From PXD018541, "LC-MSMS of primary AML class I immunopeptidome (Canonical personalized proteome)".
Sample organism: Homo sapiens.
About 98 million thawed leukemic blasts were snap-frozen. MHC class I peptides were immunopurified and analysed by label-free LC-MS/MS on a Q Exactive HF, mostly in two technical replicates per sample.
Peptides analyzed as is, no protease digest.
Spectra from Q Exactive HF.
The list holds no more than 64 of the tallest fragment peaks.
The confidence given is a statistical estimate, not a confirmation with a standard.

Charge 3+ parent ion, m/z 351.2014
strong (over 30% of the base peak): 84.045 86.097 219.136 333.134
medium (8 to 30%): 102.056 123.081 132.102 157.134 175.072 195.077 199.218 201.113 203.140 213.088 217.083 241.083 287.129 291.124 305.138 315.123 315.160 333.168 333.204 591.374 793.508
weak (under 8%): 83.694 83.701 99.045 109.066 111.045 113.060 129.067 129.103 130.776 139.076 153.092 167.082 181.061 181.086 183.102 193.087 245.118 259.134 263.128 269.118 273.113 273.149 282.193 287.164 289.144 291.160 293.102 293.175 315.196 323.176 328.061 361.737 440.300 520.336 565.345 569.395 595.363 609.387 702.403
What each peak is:
84.05  imm. E-H2O
86.10  imm. L/I
102.06  a1
132.10  y1
203.14  y2
241.08  b2-H2O
291.16  b5-H2O++
361.74  y6++
520.34  int. LRLH
609.39  y5
793.51  y7
Putative IDs:
#1 EEALRLHAL [0.99]
PTMs: none; Elemental formula: C46H78N14O14; Mass error: +0.2 ppm; Source protein: Rhophilin-1 (RHPN1, Q8TCX5); Protein positions: 418-426; Taxon: Homo sapiens